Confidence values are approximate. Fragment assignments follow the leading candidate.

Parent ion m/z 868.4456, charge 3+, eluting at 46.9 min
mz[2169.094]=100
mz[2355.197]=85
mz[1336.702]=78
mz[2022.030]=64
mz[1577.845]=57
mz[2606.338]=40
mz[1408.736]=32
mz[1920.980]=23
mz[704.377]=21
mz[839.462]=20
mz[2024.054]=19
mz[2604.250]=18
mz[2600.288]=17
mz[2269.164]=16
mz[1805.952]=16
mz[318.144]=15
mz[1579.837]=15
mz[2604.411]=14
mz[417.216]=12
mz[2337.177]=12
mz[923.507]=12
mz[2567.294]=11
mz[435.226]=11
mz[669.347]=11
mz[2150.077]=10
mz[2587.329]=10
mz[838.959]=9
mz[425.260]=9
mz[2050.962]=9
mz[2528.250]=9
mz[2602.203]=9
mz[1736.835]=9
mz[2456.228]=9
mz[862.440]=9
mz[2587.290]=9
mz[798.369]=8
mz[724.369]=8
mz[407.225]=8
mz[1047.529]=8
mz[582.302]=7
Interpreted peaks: 318.144 (b3-H2O+), 417.216 (b4-H2O+), 425.260 (y3+), 435.226 (b4+), 704.377 (y13++), 798.369 (b7+), 838.959 (y16++), 862.440 (precursor-H2O+++), 923.507 (y8+), 1336.702 (y12+), 1577.845 (y15+), 1805.952 (y17+), 1920.980 (y18+), 2022.030 (y19+), 2169.094 (y20+), 2337.177 (y22-H2O+), 2355.197 (y22+), 2456.228 (y23+)
Peptide call: FTSVFTDEVGIAPTNTGQDVVLHR
Confidence: almost certain, 99%
Chemical formula: C115H179N31O38 | Precursor error: +4.7 ppm | Share of listed intensity explained: 64% | Order not shown by the fragments: S3-V4, G10-I11, P13-T16, G17-V21, L22-R24

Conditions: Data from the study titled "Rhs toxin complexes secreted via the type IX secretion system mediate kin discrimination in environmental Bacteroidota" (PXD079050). The sample analysed here came from Chryseobacterium nematophagum. Conditions of this sample: material: culture supernatant (secreted proteins); time: overnight culture; extract: TCA precipitation. Peptides were produced with trypsin as the protease. The mass spectrometer used for acquisition was timsTOF HT.